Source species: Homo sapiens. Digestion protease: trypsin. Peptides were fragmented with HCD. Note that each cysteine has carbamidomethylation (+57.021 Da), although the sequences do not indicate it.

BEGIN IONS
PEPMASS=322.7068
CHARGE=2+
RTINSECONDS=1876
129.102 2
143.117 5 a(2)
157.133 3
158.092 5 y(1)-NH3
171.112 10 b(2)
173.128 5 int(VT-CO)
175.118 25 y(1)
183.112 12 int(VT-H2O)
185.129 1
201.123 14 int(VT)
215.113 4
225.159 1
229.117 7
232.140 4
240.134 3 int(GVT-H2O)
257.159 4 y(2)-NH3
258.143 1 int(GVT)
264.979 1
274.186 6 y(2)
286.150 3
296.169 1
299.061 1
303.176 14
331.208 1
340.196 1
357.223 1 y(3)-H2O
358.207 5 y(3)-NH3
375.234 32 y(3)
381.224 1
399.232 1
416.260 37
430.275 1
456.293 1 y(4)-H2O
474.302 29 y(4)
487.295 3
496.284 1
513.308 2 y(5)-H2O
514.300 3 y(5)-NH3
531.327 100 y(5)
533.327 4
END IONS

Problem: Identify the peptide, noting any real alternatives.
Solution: LGVTVR
Est. probability: 0.99